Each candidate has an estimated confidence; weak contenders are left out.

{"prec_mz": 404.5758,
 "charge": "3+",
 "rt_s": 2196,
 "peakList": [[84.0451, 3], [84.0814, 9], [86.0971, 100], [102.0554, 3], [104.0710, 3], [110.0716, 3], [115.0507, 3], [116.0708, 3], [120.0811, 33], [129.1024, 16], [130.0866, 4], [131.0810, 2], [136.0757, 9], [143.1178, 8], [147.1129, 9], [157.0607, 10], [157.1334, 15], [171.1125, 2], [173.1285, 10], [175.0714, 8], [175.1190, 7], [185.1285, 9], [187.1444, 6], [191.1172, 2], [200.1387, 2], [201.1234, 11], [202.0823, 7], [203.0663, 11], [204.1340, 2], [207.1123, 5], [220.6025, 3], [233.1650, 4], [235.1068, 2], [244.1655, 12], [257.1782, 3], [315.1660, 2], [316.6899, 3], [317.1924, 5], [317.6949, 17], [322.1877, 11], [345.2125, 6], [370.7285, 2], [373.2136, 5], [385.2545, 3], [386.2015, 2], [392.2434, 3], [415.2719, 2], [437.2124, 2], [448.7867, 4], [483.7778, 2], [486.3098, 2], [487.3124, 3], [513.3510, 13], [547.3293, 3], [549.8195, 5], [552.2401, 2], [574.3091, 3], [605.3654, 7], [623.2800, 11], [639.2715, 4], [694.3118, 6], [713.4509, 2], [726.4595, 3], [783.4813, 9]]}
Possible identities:
1. ISDLGGGVPLRK (confidence 0.99)
PTMs: none
Formula: C53H94N16O16
Theoretical neutral mass: 1210.7034 Da
Bonds covered: 7 of 11
Precursor neutral mass: 1210.706 Da
Residues the ladder does not order: G6-V8, P9-R11
Assigned peaks: 147.1129 (y1+), 513.3510 (y4+), 257.1782 (y4++), 726.4595 (y7+), 783.4813 (y8+), 392.2434 (y8++), 448.7867 (y9++), 549.8195 (y11++), 201.1234 (b2+), 129.1024 (y1-H2O+), 130.0866 (y1-NH3+), 200.1387 (y3-NH3++), 173.1285 (a2+), 84.0814 (immonium K-NH3), 86.0971 (immonium L/I)

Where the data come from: The material is from Homo sapiens. The sample: strain: HEK293; material: cell lysate; extract: GFP-Trap affinity pull-down. Digestion protease: trypsin. Instrument: Q Exactive HF-X; fragmentation: HCD.